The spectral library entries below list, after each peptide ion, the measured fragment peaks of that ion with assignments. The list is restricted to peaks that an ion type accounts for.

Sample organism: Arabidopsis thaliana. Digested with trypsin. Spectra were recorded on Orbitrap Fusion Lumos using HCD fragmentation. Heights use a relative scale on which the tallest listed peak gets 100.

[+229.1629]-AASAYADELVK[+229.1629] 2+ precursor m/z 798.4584
- 136.076 | 6 "imm(Y)"
- 230.170 | 100 "tag ion"
- 273.213 | 20 "a1"
- 301.208 | 41 "b1"
- 344.250 | 12 "a2"
- 372.245 | 28 "b2"
- 376.277 | 84 "y1"
- 431.282 | 4 "a3"
- 459.277 | 32 "b3"
- 475.345 | 30 "y2"
- 502.320 | 9 "a4"
- 512.305 | 5 "b4-H2O"
- 530.315 | 38 "b4"
- 588.430 | 19 "y3"
- 665.383 | 5 "a5"
- 693.378 | 30 "b5"
- 699.461 | 7 "y4-H2O"
- 717.472 | 42 "y4"
- 764.415 | 17 "b6"
- 789.451 | 15 "precursor-H2O++"
- 789.952 | 19 "precursor-H2O++ 13C"
- 832.499 | 18 "y5"
- 879.443 | 54 "b7"
- 903.536 | 23 "y6"
- 980.491 | 6 "a8"
- 1008.484 | 43 "b8"
- 1066.598 | 19 "y7"
- 1093.571 | 5 "a9"
- 1121.569 | 34 "b9"
- 1137.635 | 9 "y8"
- 1220.637 | 24 "b10"
- 1224.668 | 15 "y9"
- 1295.706 | 13 "y10"
Probability: 99%

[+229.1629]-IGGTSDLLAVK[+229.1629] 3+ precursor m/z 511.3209
- 143.118 | 2 "int AV-CO"
- 157.133 | 2 "int LA-CO"
- 171.113 | 1 "int AV"
- 185.128 | 2 "int LA"
- 230.170 | 15 "tag ion"
- 315.259 | 2 "a1"
- 343.255 | 5 "b1"
- 376.276 | 52 "y1"
- 457.298 | 5 "b3"
- 475.345 | 51 "y2"
- 540.336 | 1 "b4-H2O"
- 546.382 | 60 "y3"
- 558.346 | 6 "b4"
- 627.367 | 3 "b5-H2O"
- 645.381 | 2 "b5"
- 659.466 | 12 "y4"
- 742.397 | 2 "b6-H2O"
- 760.405 | 100 "b6"
- 845.494 | 3 "a7"
- 873.489 | 50 "b7"
- 986.573 | 5 "b8"
- 1057.610 | 3 "b9"
Probability: 99%

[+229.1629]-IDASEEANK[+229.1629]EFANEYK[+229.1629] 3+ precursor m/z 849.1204
- 230.170 | 100 "tag ion"
- 315.260 | 21 "a1"
- 343.255 | 25 "b1"
- 376.276 | 31 "y1"
- 458.282 | 61 "b2"
- 529.320 | 12 "b3"
- 539.340 | 38 "y2"
- 616.352 | 10 "b4"
- 650.373 | 5 "y3-H2O"
- 668.383 | 16 "y3"
- 708.892 | 21 "b9++"
- 743.921 | 7 "y8++"
- 744.421 | 9 "y8++ 13C"
- 745.395 | 18 "b5"
- 765.401 | 6 "y4-NH3"
- 773.414 | 41 "b10++"
- 782.426 | 26 "y4"
- 800.943 | 9 "y9++"
- 836.460 | 19 "y10++"
- 843.116 | 28 "precursor-H2O+++"
- 843.446 | 62 "precursor-NH3+++"
- 846.443 | 7 "a6"
- 846.947 | 26 "b11++"
- 853.463 | 29 "y5"
- 874.438 | 24 "b6"
- 882.466 | 19 "b12++"
- 900.980 | 15 "y11++"
- 939.488 | 15 "b13++"
- 945.473 | 12 "b7"
- 965.499 | 6 "y12++"
- 1000.531 | 28 "y6"
- 1004.008 | 30 "b14++"
- 1009.019 | 12 "y13++"
- 1044.538 | 42 "y14++"
- 1059.518 | 12 "b8"
- 1076.542 | 8 "b15-H2O++"
- 1085.540 | 13 "b15++"
- 1086.043 | 21 "b15++ 13C"
- 1093.540 | 6 "y15-NH3++"
- 1102.051 | 42 "y15++"
- 1129.574 | 19 "y7"
Probability: 99%

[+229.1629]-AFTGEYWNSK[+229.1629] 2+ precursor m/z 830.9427
- 136.076 | 4 "imm(Y)"
- 159.092 | 5 "imm(W)"
- 230.170 | 100 "tag ion"
- 273.213 | 21 "a1"
- 301.208 | 49 "b1"
- 376.276 | 28 "y1"
- 420.282 | 13 "a2"
- 448.277 | 32 "b2"
- 463.309 | 32 "y2"
- 521.330 | 7 "a3"
- 549.325 | 21 "b3"
- 560.326 | 5 "y3-NH3"
- 577.352 | 32 "y3"
- 606.346 | 9 "b4"
- 707.393 | 16 "a5"
- 735.389 | 45 "b5"
- 763.432 | 33 "y4"
- 821.936 | 23 "precursor-H2O++"
- 822.432 | 30 "precursor-NH3++"
- 870.457 | 14 "a6"
- 898.452 | 40 "b6"
- 926.495 | 32 "y5"
- 1055.535 | 10 "y6"
- 1056.535 | 13 "a7"
- 1084.531 | 19 "b7"
- 1112.559 | 26 "y7"
- 1198.574 | 18 "b8"
- 1213.606 | 24 "y8"
- 1257.607 | 4 "a9"
- 1285.611 | 8 "b9"
- 1360.673 | 26 "y9"
Probability: 99%